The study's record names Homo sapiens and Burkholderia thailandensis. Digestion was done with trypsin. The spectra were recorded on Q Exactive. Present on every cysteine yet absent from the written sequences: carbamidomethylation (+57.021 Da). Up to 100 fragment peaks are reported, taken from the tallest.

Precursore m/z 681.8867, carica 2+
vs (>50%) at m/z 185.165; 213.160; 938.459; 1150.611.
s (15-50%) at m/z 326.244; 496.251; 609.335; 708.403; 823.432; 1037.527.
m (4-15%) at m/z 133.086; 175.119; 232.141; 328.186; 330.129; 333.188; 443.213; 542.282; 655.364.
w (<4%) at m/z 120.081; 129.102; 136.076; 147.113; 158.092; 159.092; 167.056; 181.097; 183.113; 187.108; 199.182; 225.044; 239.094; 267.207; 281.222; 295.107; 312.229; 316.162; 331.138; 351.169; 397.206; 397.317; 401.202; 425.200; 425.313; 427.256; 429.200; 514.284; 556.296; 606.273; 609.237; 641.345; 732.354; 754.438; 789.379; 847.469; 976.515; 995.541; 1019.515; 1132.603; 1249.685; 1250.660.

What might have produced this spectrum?
IVLVDDVLYTGR 99%

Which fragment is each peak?
immonium Y 136.076, y1-NH3 158.092, y1 175.119, a2 185.165, b2 213.160, y2 232.141, int. VLV 312.229, y3-NH3 316.162, b3 326.244, int. LVD 328.186, int. VDD 330.129, y3 333.188, a4 397.317, b4 425.313, int. VLVD 427.256, int. VDDV 429.200, int. LVDD 443.213, y4 496.251, y5 609.335, b6 655.364, y6 708.403, b7 754.438, y7 823.432, y8 938.459, y9-H2O 1019.515, y9 1037.527, y10-H2O 1132.603, y10 1150.611, y11 1249.685